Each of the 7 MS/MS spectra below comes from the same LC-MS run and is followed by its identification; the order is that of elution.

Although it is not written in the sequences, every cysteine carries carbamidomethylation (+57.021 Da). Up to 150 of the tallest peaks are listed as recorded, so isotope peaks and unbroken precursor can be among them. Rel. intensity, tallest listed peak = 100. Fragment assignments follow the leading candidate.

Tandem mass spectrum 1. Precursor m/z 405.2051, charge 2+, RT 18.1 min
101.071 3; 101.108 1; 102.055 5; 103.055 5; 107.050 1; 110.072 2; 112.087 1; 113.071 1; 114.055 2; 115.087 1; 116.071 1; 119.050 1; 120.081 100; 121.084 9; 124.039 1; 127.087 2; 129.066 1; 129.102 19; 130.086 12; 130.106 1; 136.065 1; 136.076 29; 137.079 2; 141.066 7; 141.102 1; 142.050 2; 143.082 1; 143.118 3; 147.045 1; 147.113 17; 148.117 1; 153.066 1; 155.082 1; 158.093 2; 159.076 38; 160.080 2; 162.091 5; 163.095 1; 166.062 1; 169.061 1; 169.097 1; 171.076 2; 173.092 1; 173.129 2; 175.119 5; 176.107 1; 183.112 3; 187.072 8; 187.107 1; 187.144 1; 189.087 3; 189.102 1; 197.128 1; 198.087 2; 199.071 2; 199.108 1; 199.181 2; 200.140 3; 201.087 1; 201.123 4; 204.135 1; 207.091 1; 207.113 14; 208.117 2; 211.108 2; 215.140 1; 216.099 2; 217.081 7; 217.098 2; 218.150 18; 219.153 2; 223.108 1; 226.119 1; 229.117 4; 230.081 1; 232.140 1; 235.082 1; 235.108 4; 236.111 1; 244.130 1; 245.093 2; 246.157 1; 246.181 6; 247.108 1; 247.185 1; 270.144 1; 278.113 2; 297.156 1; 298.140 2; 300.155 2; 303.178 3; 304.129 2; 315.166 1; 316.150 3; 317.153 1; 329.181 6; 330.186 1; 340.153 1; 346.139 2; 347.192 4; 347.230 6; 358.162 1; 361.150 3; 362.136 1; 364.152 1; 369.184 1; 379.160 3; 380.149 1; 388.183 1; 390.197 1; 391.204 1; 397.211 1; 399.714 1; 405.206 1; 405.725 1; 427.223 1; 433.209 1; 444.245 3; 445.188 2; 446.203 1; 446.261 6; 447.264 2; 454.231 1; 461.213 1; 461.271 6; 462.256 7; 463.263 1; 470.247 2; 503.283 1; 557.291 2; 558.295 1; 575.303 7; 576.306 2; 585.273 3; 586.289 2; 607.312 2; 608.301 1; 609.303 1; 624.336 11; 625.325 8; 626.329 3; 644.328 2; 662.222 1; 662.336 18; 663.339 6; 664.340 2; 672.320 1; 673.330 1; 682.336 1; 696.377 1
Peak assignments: y1 147.113, y2 218.150, y3 347.192, y4 446.261, y5 575.303, y6 662.336, b2 235.108, b3 364.152, y1-H2O 129.102, y1-NH3 130.086, y2-H2O 200.140, y2-NH3 201.123, y3-H2O 329.181, y5-H2O 557.291, y6-H2O 644.328, b2-H2O 217.098, b3-H2O 346.139, a2 207.113, p 2+ 405.206, internal EA-CO 173.092, internal SE-CO 189.087, internal SE-H2O 199.071, internal EA 201.087, internal EV-H2O 211.108, internal SE 217.081, internal EV 229.117, internal SEV-H2O 298.140, internal VEA 300.155, internal SEV 316.150, internal EVE-H2O 340.153, internal EVE 358.162, imm(K) 101.108, imm(E) 102.055, imm(F) 120.081, imm(F) isotope 121.084, y1-H2O isotope 130.106, y1 isotope 148.117, a2 isotope 208.117, y2 isotope 219.153, b2 isotope 236.111, internal SEV isotope 317.153, y3-H2O isotope 330.186, y4 isotope 447.264, y5-H2O isotope 558.295, y5 isotope 576.306, y6 isotope 663.339, y6 2nd isotope 664.340
Proposed peptide: FSEVEAK (very strong, 99%)
Elemental formula: C36H56N8O13
Bond coverage: 6 of 6
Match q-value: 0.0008
Protein match: Sedoheptulose-1,7-bisphosphatase, chloroplastic (D9Q98_005810, A0A9D4Z0Y1)
Neutral mass: 808.396 Da

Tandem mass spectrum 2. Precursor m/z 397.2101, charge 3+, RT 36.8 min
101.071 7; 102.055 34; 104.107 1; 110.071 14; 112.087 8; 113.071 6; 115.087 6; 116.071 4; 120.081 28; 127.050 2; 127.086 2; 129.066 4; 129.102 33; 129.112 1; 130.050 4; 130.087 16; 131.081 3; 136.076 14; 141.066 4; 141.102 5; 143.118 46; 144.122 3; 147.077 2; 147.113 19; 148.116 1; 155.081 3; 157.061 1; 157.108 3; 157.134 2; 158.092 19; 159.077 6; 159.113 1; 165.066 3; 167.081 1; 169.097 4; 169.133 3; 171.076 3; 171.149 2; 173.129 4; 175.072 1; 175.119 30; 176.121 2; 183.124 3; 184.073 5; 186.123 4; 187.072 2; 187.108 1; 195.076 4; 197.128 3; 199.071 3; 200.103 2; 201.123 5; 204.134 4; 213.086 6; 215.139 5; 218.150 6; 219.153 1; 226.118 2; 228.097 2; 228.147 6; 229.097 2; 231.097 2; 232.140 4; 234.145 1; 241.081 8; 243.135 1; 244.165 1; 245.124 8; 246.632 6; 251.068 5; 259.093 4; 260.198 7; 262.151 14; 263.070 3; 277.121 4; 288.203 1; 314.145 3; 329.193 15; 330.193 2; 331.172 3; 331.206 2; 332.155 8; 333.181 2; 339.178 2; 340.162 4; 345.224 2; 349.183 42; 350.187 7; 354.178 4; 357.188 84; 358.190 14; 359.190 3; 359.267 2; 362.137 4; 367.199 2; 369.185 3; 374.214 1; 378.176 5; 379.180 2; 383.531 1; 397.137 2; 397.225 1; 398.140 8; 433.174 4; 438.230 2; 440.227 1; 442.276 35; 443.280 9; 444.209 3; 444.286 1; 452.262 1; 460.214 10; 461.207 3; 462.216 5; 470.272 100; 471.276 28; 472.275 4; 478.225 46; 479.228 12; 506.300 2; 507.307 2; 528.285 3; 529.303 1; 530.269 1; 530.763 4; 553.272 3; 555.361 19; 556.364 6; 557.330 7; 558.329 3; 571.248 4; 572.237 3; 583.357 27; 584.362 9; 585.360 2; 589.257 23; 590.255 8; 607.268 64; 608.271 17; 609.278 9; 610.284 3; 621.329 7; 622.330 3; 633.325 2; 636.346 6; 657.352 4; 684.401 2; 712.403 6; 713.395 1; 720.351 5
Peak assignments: y1 175.119, y2 262.151, y3 349.183, y4 478.225, y5 607.268, y6 720.351, b2 228.147, b3 357.188, b4 470.272, b5 583.357, b6 712.403, y1-H2O 157.108, y1-NH3 158.092, y2-NH3 245.124, y3-H2O 331.172, y3-NH3 332.155, y4-H2O 460.214, y5-H2O 589.257, b3-H2O 339.178, b3-NH3 340.162, b4-H2O 452.262, a1 129.112, a3 329.193, a4 442.276, a5 555.361, a6 684.401, internal SS-CO 147.077, internal SS-H2O 157.061, internal SS 175.072, internal EI-CO 215.139, internal EE-CO 231.097, internal EE-H2O 241.081, internal EI 243.135, internal EE 259.093, imm(E) 102.055, imm(R-NH3) 112.087, y1 isotope 176.121, a3 isotope 330.193, y3 isotope 350.187, b3 isotope 358.190, b3 2nd isotope 359.190, a4 isotope 443.280, a4 2nd isotope 444.286, b4 isotope 471.276, b4 2nd isotope 472.275, y4 isotope 479.228, a5 isotope 556.364, b5 isotope 584.362, b5 2nd isotope 585.360, y5-H2O isotope 590.255, y5 isotope 608.271, y5 2nd isotope 609.278, y5 3rd isotope 610.284
Proposed peptide: RAEIIEESSR (very strong, 99%)
Elemental formula: C48H84N16O19
Bond coverage: 8 of 9
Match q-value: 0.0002
Protein match: Uncharacterized protein (D9Q98_004762, A0A9D4YXR7)
Neutral mass: 1188.608 Da

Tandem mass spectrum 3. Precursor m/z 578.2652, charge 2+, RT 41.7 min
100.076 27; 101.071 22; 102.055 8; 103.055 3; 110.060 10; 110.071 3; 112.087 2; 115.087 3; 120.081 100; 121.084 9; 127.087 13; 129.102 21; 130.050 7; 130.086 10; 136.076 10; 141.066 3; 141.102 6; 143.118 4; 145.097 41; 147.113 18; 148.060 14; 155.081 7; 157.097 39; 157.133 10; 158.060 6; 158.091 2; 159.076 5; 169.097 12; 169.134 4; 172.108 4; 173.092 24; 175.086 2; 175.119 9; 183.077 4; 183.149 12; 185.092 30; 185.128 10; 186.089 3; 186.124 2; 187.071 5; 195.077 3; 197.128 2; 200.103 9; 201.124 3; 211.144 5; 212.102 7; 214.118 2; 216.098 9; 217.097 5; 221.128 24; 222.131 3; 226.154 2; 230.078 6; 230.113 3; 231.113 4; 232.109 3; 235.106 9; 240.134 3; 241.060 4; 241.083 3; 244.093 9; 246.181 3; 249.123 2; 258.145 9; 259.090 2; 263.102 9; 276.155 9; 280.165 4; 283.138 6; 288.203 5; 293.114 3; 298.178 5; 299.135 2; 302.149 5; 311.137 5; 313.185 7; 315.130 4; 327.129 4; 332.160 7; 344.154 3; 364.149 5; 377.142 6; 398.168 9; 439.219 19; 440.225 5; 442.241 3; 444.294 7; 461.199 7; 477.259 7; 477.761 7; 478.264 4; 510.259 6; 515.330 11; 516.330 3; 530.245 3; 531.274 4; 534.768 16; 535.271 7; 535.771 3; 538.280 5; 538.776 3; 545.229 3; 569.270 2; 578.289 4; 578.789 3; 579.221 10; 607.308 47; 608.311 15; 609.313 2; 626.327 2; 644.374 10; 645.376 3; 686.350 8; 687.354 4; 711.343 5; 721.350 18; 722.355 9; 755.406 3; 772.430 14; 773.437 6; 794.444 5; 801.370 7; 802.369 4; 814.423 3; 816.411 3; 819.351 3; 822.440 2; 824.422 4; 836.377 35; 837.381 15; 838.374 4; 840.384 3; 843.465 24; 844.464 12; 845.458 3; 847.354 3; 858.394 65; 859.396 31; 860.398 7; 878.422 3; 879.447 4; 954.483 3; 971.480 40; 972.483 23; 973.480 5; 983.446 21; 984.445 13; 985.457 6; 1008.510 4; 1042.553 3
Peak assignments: y1 147.113, y2 276.155, y3 439.219, y4 510.259, y5 607.308, y6 721.350, y7 836.377, y8 983.446, b2 173.092, y1-H2O 129.102, y1-NH3 130.086, y2-H2O 258.145, y7-NH3 819.351, b2-H2O 155.081, b3-H2O 302.149, a2 145.097, internal NPA 283.138, internal DNP 327.129, internal PAY 332.160, internal TFD 364.149, internal FDN 377.142, internal DNPA 398.168, internal PAYE 461.199, imm(E) 102.055, imm(F) 120.081, imm(Y) 136.076, imm(F) isotope 121.084, y3 isotope 440.225, y5 isotope 608.311, y5 2nd isotope 609.313, y6 isotope 722.355, y7 isotope 837.381, y8 isotope 984.445, y8 2nd isotope 985.457
Proposed peptide: ATFDNPAYEK (strong, 90%)
Elemental formula: C52H74N12O18
Bond coverage: 8 of 9
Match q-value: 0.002
Protein match: Sedoheptulose-1,7-bisphosphatase, chloroplastic (D9Q98_005810, A0A9D4Z0Y1)
Neutral mass: 1154.516 Da

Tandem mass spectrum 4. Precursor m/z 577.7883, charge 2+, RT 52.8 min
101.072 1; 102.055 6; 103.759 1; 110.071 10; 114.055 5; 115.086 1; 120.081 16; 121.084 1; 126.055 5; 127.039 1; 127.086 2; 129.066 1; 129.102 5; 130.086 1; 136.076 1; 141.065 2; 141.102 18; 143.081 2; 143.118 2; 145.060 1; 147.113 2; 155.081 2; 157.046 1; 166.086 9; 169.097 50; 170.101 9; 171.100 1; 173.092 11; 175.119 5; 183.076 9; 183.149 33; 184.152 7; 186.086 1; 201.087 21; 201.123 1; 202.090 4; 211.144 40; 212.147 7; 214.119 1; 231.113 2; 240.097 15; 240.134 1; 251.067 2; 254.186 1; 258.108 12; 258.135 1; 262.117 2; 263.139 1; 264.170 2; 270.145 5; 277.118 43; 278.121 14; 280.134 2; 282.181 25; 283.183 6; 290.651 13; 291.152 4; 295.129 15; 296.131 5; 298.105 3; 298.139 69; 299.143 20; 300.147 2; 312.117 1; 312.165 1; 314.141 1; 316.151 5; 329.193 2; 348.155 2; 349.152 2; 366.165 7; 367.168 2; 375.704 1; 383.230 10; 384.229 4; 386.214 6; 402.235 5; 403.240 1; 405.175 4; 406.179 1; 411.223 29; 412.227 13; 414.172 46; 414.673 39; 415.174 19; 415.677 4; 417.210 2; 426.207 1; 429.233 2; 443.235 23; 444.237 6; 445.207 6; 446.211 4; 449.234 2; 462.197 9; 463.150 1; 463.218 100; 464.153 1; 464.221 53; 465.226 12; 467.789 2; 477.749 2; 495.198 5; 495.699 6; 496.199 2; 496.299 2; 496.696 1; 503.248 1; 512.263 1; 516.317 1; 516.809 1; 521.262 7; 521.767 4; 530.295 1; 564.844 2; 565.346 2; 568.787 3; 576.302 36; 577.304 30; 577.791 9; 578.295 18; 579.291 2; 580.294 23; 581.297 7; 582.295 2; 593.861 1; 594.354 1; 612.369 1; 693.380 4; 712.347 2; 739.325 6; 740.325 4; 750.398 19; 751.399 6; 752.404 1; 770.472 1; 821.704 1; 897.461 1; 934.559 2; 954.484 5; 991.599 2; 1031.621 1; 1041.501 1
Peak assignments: y1 175.119, y3 329.193, y4 386.214, y5 443.235, y6 580.294, y6 2+ 290.651, y7 693.380, y8 750.398, y8 2+ 375.704, y9 897.461, y9 2+ 449.234, y10 954.484, y10 2+ 477.749, y11 2+ 521.262, b1 114.055, b2 201.087, b3 258.108, b4 405.175, b5 462.197, b7 712.347, y3-NH3 312.165, y5-NH3 426.207, y11-H2O 2+ 512.263, b2-H2O 183.076, b3-H2O 240.097, a2 173.092, p-H2O 2+ 568.787, p 2+ 577.791, internal GFG 262.117, internal SGFG 349.152, imm(H) 110.071, imm(F) 120.081, imm(F) isotope 121.084, b2 isotope 202.090, y6 2+ isotope 291.152, b4 isotope 406.179, y5 isotope 444.237, y11 2+ isotope 521.767, y6 isotope 581.297, y6 2nd isotope 582.295, y8 isotope 751.399, y8 2nd isotope 752.404
Proposed peptide: [+42.0106]-ASGFGIHGGPGR (very strong, 99%)
Elemental formula: C50H75N17O15
Bond coverage: 10 of 11
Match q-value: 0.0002
Protein match: NADH dehydrogenase [ubiquinone] iron-sulfur protein 5 (D9Q98_004687, A0A9D4YXR6)
Neutral mass: 1153.562 Da

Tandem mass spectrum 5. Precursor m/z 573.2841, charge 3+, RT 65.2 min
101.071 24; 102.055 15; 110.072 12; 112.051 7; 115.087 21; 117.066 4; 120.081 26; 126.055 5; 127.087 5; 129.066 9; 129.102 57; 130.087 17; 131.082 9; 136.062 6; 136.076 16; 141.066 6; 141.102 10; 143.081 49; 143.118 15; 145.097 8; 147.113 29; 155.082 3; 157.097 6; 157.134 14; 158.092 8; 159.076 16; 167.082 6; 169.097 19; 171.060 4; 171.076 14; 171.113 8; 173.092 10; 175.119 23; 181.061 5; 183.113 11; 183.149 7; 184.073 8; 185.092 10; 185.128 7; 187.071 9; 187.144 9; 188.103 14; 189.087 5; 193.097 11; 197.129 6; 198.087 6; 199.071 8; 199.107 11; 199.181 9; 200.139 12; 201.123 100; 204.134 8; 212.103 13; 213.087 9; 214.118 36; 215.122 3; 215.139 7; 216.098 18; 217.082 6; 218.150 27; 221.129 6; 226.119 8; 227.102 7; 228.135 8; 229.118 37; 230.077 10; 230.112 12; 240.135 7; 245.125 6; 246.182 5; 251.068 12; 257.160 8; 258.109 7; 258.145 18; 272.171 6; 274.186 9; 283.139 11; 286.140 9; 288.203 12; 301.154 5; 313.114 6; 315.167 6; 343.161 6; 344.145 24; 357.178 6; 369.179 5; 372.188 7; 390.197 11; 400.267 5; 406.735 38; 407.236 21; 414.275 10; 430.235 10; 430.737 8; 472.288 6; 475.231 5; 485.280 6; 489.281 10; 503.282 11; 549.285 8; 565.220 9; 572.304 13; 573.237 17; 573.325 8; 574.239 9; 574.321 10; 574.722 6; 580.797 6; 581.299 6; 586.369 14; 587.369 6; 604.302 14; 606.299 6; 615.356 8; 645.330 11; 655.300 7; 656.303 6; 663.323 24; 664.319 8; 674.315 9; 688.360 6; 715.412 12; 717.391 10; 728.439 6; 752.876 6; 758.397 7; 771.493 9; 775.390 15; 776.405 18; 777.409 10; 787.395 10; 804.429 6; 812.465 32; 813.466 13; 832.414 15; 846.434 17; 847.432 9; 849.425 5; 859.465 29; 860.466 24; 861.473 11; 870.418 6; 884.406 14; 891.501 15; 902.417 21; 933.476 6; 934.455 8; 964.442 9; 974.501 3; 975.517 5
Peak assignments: y1 147.113, y2 218.150, y4 390.197, y5 503.282, y7 688.360, y8 775.390, y9 846.434, y12 2+ 580.797, b2 216.098, y1-H2O 129.102, y1-NH3 130.087, y2-H2O 200.139, y2-NH3 201.123, y3-H2O 315.167, y4-H2O 372.188, b2-H2O 198.087, b2-NH3 199.071, b3-H2O 313.114, a2 188.103, y12 2+ isotope 581.299, y9 isotope 847.432
Proposed peptide: NTDNLADKASNALGDAK (very strong, 99%)
Elemental formula: C69H116N22O29
Bond coverage: 9 of 16
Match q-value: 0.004
Neutral mass: 1716.830 Da

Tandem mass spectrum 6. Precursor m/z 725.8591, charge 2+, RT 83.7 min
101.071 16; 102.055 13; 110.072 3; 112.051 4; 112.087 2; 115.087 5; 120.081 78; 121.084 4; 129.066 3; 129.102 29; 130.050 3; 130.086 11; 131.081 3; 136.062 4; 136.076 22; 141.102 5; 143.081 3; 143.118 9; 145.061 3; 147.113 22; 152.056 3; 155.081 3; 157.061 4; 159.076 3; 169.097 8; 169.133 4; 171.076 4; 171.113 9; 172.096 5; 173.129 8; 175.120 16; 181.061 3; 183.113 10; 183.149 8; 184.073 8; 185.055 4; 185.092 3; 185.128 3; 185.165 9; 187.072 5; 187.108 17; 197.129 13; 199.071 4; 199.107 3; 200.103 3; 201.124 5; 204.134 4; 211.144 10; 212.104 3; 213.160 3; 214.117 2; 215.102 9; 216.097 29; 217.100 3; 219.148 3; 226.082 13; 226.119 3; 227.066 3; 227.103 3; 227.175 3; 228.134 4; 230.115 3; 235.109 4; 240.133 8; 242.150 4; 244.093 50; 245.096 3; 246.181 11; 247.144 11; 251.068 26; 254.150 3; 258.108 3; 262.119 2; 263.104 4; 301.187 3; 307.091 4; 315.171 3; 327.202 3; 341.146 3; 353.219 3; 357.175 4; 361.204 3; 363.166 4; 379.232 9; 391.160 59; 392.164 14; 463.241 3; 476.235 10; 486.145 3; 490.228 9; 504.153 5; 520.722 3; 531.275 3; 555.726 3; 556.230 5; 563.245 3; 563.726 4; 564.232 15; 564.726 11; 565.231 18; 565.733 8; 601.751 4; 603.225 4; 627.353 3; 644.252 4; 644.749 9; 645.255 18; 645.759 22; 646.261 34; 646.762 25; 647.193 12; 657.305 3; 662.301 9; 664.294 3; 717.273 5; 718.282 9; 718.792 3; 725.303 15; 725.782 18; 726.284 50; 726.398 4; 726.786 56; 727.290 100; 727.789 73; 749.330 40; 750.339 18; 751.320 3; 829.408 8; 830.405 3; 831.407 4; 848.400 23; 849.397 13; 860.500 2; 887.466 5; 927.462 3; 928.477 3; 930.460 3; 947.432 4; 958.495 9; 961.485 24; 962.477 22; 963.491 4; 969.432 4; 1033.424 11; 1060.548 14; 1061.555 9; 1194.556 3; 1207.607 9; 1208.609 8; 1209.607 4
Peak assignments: y1 147.113, y2 246.181, y3 361.204, y4 476.235, y6 662.301, y7 749.330, y8 848.400, y9 961.485, y10 1060.548, y11 1207.607, b2 244.093, b3 391.160, b4 490.228, y1-H2O 129.102, y1-NH3 130.086, b2-H2O 226.082, b2-NH3 227.066, b8-NH3 829.408, a2 216.097, a3 363.166, internal SG 145.061, internal GE-CO 159.076, internal VS-H2O 169.097, internal VL-CO 185.165, internal GE 187.072, internal VS 187.108, internal VL 213.160, internal DV 215.102, internal FV-CO 219.148, internal FV 247.144, imm(E) 102.055, imm(F) 120.081, imm(F) isotope 121.084, a2 isotope 217.100, b2 isotope 245.096, b3 isotope 392.164, y7 isotope 750.339, b8-NH3 isotope 830.405, y8 isotope 849.397, y10 isotope 1061.555, y11 isotope 1208.609, y11 2nd isotope 1209.607
Proposed peptide: NEFVLVSGEDDVK (very strong, 99%)
Elemental formula: C63H99N15O24
Bond coverage: 10 of 12
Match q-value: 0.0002
Protein match: Uncharacterized protein (D9Q98_004006, A0A9D4TQY8)
Neutral mass: 1449.704 Da

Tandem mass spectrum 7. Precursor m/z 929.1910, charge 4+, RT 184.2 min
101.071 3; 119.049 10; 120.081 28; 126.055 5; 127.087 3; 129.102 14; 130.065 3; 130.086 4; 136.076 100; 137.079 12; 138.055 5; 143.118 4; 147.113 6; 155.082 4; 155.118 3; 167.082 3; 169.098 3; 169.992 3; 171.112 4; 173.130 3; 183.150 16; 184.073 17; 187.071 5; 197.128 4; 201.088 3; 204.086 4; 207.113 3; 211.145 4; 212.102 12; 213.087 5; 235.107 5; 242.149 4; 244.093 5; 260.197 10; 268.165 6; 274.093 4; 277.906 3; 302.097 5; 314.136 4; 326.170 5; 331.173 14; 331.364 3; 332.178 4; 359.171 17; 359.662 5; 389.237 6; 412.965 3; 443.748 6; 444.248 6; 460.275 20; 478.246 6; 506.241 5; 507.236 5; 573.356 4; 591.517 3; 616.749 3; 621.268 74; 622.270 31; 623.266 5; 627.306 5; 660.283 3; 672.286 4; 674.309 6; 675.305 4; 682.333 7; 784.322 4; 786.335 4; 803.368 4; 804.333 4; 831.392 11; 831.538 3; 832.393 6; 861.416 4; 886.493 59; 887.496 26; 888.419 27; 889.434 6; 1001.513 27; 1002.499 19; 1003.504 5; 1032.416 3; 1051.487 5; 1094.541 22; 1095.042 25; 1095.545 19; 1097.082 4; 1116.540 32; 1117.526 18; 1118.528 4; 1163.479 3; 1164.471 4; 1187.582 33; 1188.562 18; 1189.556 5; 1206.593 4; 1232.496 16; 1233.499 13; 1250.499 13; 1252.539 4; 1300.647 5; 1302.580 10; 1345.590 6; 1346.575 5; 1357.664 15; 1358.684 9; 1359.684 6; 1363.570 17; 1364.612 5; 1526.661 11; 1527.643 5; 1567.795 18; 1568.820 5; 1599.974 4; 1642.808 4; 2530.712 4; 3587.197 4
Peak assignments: y1 147.113, y2 260.197, y3 389.237, y4 460.275, y5 573.356, y8 886.493, y8 2+ 443.748, y9 1001.513, y10 1116.540, y11 1187.582, y12 1300.647, y13 1357.664, y15 1567.795, y21 2+ 1094.541, y35 4+ 888.419, b2 235.107, b7 674.309, b8 803.368, b12 1163.479, b13 1250.499, b15 1526.661, y1-H2O 129.102, y1-NH3 130.086, b13-H2O 1232.496, b14-H2O 1345.590, a2 207.113, internal GP-CO 127.087, internal LG-CO 143.118, internal GP 155.082, internal LG 171.112, internal PL-CO 183.150, internal GE 187.071, internal PV 197.128, internal AE 201.088, internal PL 211.145, internal PGG 212.102, internal DP 213.087, internal GLA 242.149, internal GEG 244.093, internal PLG 268.165, internal ADD 302.097, internal PDT 314.136, internal PVE 326.170, internal PGGF 359.171, internal PGGFF 506.241, internal PGGFFD 621.268, imm(F) 120.081, imm(Y) 136.076, imm(Y) isotope 137.079, y8 2+ isotope 444.248, internal PGGFFD isotope 622.270, y8 isotope 887.496, y21 2+ isotope 1095.042, y21 2+ 2nd isotope 1095.545, b13-H2O isotope 1233.499
Proposed peptide: YAGEGPVETSGDSLYPGGFFDPLGLADDPDTLAELK (very strong, 99%)
Elemental formula: C167H245N37O59
Bond coverage: 19 of 35
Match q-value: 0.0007
Protein match: Chlorophyll a-b binding protein, chloroplastic (D9Q98_002614, A0A9D4YZI8)
Neutral mass: 3712.735 Da

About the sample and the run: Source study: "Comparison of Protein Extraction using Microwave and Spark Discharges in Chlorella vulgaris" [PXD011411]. The biological material was derived from Chlorella vulgaris. Conditions of this sample: material: whole cells; treatment: spark discharge; extract: pellet; time: directly processed. The proteins were cleaved with trypsin. MS instrument: Q Exactive | fragmentation: HCD.